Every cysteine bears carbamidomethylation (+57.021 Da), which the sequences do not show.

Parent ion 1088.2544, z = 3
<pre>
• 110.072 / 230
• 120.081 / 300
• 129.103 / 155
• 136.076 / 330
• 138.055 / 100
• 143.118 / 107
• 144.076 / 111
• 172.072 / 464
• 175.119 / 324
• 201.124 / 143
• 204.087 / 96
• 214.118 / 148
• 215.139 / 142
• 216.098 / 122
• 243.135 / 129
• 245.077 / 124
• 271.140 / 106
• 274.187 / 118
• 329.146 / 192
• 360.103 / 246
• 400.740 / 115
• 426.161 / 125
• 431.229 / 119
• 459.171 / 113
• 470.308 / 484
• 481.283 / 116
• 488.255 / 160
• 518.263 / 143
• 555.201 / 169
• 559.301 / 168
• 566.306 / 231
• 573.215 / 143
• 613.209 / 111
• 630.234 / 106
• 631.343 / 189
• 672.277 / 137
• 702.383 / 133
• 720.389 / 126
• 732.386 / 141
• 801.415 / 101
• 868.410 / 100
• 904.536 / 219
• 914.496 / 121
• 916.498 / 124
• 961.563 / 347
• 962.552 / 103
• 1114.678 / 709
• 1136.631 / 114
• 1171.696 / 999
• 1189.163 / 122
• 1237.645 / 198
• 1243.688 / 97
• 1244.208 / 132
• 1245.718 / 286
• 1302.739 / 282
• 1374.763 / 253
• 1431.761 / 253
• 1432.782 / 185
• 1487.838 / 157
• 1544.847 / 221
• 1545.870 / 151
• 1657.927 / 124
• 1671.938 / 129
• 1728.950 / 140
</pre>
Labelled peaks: -
Best candidate: unknown
Measured neutral mass: 3261.741 Da

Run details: Organisms in this study: Homo sapiens and Mus musculus. The sample: strain: 4T1 (breast cancer cell line); material: exosomes from cell culture supernatant; extract: sequential ultracentrifugation, tryptic digest. Digestion was done with trypsin. Fragmentation | HCD.